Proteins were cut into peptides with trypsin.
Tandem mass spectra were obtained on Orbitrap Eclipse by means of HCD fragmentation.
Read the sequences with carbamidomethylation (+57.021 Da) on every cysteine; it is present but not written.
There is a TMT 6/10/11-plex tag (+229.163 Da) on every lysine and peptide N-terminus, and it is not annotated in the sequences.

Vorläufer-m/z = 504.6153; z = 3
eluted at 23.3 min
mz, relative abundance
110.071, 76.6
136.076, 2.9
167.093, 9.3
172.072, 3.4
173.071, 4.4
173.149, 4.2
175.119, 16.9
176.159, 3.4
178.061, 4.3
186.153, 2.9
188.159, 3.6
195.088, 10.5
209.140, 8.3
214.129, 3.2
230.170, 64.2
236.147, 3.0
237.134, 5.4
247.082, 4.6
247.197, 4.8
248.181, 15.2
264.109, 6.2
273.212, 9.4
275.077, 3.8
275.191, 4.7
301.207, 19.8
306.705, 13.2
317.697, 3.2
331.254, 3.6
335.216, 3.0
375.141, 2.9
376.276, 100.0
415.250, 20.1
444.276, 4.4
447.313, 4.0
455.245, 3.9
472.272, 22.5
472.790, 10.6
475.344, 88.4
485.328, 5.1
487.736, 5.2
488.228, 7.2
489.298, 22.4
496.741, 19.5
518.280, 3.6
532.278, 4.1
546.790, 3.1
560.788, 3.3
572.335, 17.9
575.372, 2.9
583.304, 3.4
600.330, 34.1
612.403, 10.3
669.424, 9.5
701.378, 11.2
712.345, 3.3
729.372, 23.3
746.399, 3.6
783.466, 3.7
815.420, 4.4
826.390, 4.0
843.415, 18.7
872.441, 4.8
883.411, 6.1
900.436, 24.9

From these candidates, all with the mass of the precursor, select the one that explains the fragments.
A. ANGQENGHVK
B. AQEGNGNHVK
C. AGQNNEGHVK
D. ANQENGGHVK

Answer: A, ANGQENGHVK. For the b and y ions, the match counts are 14 for A, 8 for B, 10 for C and 10 for D.

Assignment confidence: 99%
Identified fragments: 376.28 y1; 475.34 y2; 612.40 y3; 306.71 y3++; 669.42 y4; 335.22 y4++; 783.47 y5; 301.21 b1; 415.25 b2; 472.27 b3; 600.33 b4; 729.37 b5; 843.42 b6; 900.44 b7; 455.25 b3-NH3; 583.30 b4-NH3; 712.35 b5-NH3; 826.39 b6-NH3; 883.41 b7-NH3; 273.21 a1; 444.28 a3; 572.34 a4; 701.38 a5; 815.42 a6; 872.44 a7; 167.09 internal GH-CO; 172.07 internal NG; 195.09 internal GH; 209.14 internal HV-CO; 237.13 internal HV; 110.07 imm H; 230.17 tag ion